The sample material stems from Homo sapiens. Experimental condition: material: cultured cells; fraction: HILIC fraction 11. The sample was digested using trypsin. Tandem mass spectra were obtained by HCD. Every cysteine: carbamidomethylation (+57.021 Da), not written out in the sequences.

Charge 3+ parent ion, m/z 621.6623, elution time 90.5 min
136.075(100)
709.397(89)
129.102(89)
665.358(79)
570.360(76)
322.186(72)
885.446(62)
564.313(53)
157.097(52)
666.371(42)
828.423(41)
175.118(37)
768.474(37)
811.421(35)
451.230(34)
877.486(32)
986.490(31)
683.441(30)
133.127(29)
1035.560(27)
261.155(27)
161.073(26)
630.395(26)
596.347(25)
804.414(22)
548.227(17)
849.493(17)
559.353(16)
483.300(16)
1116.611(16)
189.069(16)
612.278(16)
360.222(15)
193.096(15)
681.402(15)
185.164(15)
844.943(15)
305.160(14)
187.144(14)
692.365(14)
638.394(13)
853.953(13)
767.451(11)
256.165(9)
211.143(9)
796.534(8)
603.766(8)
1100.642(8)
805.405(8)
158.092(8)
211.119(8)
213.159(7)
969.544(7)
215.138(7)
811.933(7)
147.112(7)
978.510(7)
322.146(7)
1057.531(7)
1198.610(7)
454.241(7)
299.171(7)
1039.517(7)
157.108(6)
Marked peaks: immonium Y = 136.08, b6 = 709.40, a1 = 129.10, y5 = 665.36, y2 = 322.19, y7 = 885.45, y4 = 564.31, b1 = 157.10, y6 = 828.42, y1 = 175.12, y3 = 451.23, b8 = 877.49, y8 = 986.49, b10 = 1035.56, y14(2+) = 804.41, a8 = 849.49, b4 = 483.30, a6 = 681.40, b15(2+) = 844.94, y2-NH3 = 305.16, internal-TL-CO = 187.14, b6-NH3 = 692.37, y15(2+) = 853.95, b2 = 256.17, y1-NH3 = 158.09, internal-TL = 215.14, y9 = 1057.53, b11 = 1198.61, internal-ARPE = 454.24, y9-H2O = 1039.52, y1-H2O = 157.11
Matches: {"[Carbamyl]-LVARPEPATGYTLEFR": "99%"}
Chemical formula: C84H131N23O25
Theoretical neutral mass: 1861.9686 Da
Bond coverage: 13 of 15
Organism: Homo sapiens
Neutral mass: 1861.965 Da